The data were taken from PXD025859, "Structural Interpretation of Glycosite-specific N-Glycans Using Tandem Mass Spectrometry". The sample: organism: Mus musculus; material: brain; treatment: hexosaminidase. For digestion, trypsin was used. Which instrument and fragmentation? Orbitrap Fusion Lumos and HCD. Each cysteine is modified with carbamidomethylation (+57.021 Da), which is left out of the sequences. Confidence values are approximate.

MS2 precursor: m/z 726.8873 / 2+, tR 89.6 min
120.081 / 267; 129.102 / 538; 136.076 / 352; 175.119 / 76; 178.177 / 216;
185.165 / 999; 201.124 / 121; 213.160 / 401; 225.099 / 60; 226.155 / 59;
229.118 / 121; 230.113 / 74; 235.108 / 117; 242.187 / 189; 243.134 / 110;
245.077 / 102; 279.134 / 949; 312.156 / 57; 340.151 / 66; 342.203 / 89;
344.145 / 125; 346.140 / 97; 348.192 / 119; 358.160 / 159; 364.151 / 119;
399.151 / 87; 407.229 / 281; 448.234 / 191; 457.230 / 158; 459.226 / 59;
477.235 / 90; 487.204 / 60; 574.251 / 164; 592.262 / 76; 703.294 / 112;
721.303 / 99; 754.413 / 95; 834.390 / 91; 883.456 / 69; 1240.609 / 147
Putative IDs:
1. LVEDLESFLKPY, 0.99
Chemical formula: C69H105N13O21
Monoisotopic mass: 1451.7548 Da
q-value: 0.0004
Source protein: Sodium/potassium-transporting ATPase subunit beta-3 (Atp1b3, P97370)
Location: 106-117
Precursor neutral mass: 1451.760 Da
Specificity: one end was not made by the enzyme
Fragment assignments:
120.081 / 267 <imm(F)>; 129.102 / 538 <unknown>; 136.076 / 352 <imm(Y)>; 175.119 / 76 <unknown>; 178.177 / 216 <unknown>;
185.165 / 999 <a2>; 201.124 / 121 <internal VE-CO>; 213.160 / 401 <b2>; 225.099 / 60 <unknown>; 226.155 / 59 <internal KP>;
229.118 / 121 <internal VE>; 230.113 / 74 <unknown>; 235.108 / 117 <internal SF>; 242.187 / 189 <internal LK>; 243.134 / 110 <internal LE>;
245.077 / 102 <internal ED>; 279.134 / 949 <y2>; 312.156 / 57 <unknown>; 340.151 / 66 <internal EDL-H2O>; 342.203 / 89 <b3>;
344.145 / 125 <internal VED>; 346.140 / 97 <internal ESF-H2O>; 348.192 / 119 <internal SFL>; 358.160 / 159 <internal EDL>; 364.151 / 119 <internal ESF>;
399.151 / 87 <unknown>; 407.229 / 281 <y3>; 448.234 / 191 <unknown>; 457.230 / 158 <b4>; 459.226 / 59 <unknown>;
477.235 / 90 <internal LESF>; 487.204 / 60 <internal EDLE>; 574.251 / 164 <unknown>; 592.262 / 76 <unknown>; 703.294 / 112 <unknown>;
721.303 / 99 <unknown>; 754.413 / 95 <y6>; 834.390 / 91 <unknown>; 883.456 / 69 <y7>; 1240.609 / 147 <y10>